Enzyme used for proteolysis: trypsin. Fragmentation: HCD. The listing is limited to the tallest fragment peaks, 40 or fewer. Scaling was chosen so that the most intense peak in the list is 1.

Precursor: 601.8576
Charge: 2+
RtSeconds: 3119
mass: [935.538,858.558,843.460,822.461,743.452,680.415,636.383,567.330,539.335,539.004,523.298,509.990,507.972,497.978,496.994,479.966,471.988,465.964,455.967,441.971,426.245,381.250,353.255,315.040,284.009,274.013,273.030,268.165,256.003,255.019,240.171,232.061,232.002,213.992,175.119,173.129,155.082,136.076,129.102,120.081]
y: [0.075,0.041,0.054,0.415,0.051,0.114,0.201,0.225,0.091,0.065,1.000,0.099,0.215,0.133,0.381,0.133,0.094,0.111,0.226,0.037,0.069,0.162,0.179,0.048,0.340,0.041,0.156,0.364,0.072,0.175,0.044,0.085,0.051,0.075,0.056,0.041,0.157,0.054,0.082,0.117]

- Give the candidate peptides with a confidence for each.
  1) PGLIWIPPPGR (0.99)

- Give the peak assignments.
    175.12 y_1
  426.25 y_4
  523.30 y_5
  636.38 y_6
  822.46 y_7
  935.54 y_8
  155.08 b_2
  268.17 b_3
  381.25 b_4
  567.33 b_5
  680.42 b_6
  240.17 a_3
  353.26 a_4
  539.34 a_5

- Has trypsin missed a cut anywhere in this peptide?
  None present.

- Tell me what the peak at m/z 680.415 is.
  m/z 680.415 = b_6; the first 6 residues (PGLIWI), charge 1+.

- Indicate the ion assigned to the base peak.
  Ion y_5 is the peak at m/z 523.298: the last 5 residues (PPPGR), charge 1+.

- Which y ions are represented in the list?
  y1, y4, y5, y6, y7 and y8.